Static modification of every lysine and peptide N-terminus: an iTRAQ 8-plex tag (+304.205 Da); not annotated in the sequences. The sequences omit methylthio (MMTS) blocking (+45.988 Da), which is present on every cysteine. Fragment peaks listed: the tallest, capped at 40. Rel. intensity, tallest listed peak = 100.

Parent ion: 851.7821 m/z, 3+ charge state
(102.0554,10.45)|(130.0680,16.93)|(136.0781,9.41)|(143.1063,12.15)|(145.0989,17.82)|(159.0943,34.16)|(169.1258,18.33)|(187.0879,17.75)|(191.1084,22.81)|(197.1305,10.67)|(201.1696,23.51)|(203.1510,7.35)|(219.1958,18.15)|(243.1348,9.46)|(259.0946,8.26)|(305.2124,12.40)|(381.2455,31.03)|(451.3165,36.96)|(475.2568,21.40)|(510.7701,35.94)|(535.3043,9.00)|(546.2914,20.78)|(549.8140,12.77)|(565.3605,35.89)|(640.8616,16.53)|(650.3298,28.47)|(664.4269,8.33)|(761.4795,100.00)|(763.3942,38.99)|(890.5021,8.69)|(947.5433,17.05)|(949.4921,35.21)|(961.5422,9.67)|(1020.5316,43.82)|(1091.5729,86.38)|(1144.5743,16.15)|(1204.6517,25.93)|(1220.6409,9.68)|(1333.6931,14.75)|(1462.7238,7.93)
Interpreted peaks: imm(E) 102.0554; imm(W) 159.0943; int LE 243.1348; int EE 259.0946; cleaved tag 305.2124; y4^2 381.2455; y1 451.3165; b2 535.3043; y2 565.3605; b3 650.3298; y3 664.4269; y4 761.4795; y6 947.5433; b5 949.4921; b6 1020.5316; b7 1091.5729; b8 1204.6517; y9 1220.6409; b9 1333.6931; b10 1462.7238
Possible peptides: {"TEDLWAALEEGSGEPVNK": 0.99}
Mods: only the fixed ones
Precursor mass error: +1.0 ppm
Explained intensity: 61%
Bond coverage: 13 of 17
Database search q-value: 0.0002

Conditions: Species in the dataset: Lupinus albus and Lupinus mutabilis. Digestion enzyme: trypsin. Source instrument: Q Exactive.